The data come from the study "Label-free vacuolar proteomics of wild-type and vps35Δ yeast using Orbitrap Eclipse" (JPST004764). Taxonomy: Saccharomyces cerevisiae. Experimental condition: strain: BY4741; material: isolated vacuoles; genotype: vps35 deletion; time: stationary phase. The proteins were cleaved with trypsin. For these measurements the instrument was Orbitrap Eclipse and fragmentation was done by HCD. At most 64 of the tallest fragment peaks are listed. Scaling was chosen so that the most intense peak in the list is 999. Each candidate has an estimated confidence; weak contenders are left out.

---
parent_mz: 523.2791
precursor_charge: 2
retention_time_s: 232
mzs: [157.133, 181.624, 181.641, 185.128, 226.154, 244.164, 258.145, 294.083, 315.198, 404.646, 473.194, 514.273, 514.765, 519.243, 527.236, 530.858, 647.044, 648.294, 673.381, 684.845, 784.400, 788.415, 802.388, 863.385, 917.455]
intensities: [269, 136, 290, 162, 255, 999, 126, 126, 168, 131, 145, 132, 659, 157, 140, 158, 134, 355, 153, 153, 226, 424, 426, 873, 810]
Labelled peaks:
  244.164 y2
  917.455 y9
  514.765 precursor-NH3²⁺
  802.388 b8
  788.415 y8
  226.154 y2-H2O
  315.198 y3
  673.381 y7
  514.273 precursor-H2O²⁺
  258.145 b2
Leading candidate: KEDTGVTAPK
Chance of being right: 99%
Explained intensity: 55%
Protein match: Tricalbin-1 (TCB1, Q12466)
Cleavage: one end was not made by the enzyme
Order not fixed by the main ion series: T4-T7, P9-K10